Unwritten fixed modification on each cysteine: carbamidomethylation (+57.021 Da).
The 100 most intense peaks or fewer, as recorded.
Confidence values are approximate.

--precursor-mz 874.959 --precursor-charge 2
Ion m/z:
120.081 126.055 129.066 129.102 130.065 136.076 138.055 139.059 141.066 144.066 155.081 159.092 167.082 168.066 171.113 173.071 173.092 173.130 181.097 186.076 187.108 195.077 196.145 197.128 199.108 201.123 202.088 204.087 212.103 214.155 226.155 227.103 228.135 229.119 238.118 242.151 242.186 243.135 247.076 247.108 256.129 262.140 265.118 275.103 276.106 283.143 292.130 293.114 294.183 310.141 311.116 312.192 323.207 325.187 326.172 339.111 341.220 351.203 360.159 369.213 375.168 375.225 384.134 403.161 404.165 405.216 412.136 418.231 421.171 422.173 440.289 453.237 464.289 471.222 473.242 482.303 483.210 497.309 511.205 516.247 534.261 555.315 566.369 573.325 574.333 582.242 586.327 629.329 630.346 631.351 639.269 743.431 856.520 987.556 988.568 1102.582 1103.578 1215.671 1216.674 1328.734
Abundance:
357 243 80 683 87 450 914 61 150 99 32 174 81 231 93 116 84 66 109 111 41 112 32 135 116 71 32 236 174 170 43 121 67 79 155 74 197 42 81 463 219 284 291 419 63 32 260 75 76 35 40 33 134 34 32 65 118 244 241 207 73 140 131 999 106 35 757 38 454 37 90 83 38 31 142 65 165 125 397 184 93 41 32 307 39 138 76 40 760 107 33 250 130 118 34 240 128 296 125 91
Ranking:
* EYQIIDMLIGPTLKD, 99%
Mods: none
Formula: C79H129N17O25S
Monoisotopic mass: 1747.9066 Da
Bonds covered: 11 of 14
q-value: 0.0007
Cleavage: one end was not made by the enzyme
Stretches of unproven order: E1-Y2, P11-T12, K14-D15
Labelled peaks: [(403.161, "b3-H2O"), (630.346, "y6"), (421.171, "b3"), (136.076, "Imm-Y"), (275.103, "b2-H2O"), (573.325, "y5"), (1215.671, "y11"), (265.118, "a2"), (262.140, "y2"), (743.431, "y7"), (360.159, "int. IDM"), (1102.582, "y10"), (256.129, "int. GPT"), (369.213, "int. IGPT"), (516.247, "b4-H2O"), (238.118, "int. GPT-H2O"), (473.242, "int. IIDM"), (375.225, "y3"), (856.520, "y8"), (1103.578, "y10 isotope"), (1216.674, "y11 isotope"), (987.556, "y9"), (631.351, "y6 isotope"), (404.165, "b3-H2O isotope"), (534.261, "b4"), (1328.734, "y12"), (440.289, "int. PTLK"), (294.183, "int. PTL-H2O"), (293.114, "b2"), (276.106, "b2-H2O isotope"), (555.315, "y5-H2O"), (629.329, "b5-H2O"), (574.333, "y5 isotope"), (422.173, "b3 isotope"), (405.216, "int. YQI"), (312.192, "int. PTL")]

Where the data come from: Sample origin: Arabidopsis thaliana. Experimental condition: material: seedlings; time: 10 days growth; medium: liquid half-strength Murashige and Skoog with 1% sucrose; extract: microsomal fraction, anti-GFP immunoprecipitation. The proteins were cleaved with trypsin. The instrument was Q Exactive HF, and the fragmentation method was HCD.